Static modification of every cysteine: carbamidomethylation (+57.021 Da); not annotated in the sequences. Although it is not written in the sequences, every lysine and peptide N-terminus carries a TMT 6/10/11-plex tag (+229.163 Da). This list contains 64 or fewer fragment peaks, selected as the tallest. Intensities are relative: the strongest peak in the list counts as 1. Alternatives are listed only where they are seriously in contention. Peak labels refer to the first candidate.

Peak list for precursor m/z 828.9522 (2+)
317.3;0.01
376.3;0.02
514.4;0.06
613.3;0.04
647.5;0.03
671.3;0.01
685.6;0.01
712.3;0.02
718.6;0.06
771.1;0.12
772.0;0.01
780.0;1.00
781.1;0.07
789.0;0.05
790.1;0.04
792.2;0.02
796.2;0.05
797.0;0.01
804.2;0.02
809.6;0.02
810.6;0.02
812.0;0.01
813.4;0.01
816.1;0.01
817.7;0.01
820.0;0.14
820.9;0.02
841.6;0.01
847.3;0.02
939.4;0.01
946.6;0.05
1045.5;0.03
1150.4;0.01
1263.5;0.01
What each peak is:
ion	m/z
y4	647.5
y5 +A	718.6
y7 +VE	946.6
y8 +V	1045.5
b5	810.6
b3-H3PO4	514.4
b4-H3PO4	613.3
b5-H3PO4	712.3
b6-H3PO4	841.6
precursor-H3PO4++	780.0
precursor-H2O++	820.0
Possible peptides:
- SQS(+79.97)VVEAGTLK, probability 85%
- S(+79.97)QSVVEAGTLK, probability 10%
Positional isomers that this scan does not fully resolve.
PTMs: phosphorylation on S3
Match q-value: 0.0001
Protein match: Clavesin-1 (Clvs1, Q9D4C9)
Residues: 327-337
Organism: Mus musculus
Observed mass: 1655.890 Da

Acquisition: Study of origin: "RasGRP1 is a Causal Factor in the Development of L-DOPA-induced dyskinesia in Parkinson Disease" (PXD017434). The origin of the sample is Mus musculus. Sample details: material: striatum; treatment: L-DOPA; extract: phosphopeptide enrichment (Fe-NTA). Proteins were subjected to digestion with trypsin. Fragmentation by CID; spectra measured on Orbitrap Fusion. The fragment scans are low resolution (about ±0.5 m/z).